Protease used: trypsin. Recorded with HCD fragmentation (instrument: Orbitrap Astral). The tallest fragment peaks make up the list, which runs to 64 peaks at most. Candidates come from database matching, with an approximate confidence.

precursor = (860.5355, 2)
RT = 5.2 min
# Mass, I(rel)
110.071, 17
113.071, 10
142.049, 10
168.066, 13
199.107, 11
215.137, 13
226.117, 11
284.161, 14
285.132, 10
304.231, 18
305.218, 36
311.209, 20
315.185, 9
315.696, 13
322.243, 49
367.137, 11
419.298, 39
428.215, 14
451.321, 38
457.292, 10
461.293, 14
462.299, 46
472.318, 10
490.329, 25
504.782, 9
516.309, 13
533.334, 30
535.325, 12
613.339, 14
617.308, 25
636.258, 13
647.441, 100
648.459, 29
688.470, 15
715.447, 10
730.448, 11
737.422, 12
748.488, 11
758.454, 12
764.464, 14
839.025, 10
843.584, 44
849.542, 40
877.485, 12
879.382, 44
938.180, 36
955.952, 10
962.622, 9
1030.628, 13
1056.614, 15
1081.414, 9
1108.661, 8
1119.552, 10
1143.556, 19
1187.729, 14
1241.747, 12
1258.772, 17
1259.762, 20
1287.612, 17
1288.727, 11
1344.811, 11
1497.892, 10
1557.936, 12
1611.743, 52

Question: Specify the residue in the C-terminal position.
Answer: The residue is lysine (K).

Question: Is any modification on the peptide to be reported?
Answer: The answer is yes: a TMTpro tag on the N-terminus, citrullination on R1 and a TMTpro tag on K10.

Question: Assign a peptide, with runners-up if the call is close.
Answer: [+304.2071]-R[+0.9840]APQITTPVK[+304.2071] (fairly high)

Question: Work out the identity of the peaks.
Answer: 451.321 [y1] | 647.441 [y3] | 748.488 [y4] | 849.542 [y5] | 962.622 [y6] | 1187.729 [y8] | 1258.772 [y9] | 462.299 [b1] | 533.334 [b2] | 758.454 [b4] | 1241.747 [y9-NH3] | 516.309 [b2-NH3] | 1056.614 [b7-NH3]

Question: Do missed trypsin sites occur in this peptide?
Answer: No, none.

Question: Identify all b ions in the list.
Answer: b1, b2 and b4.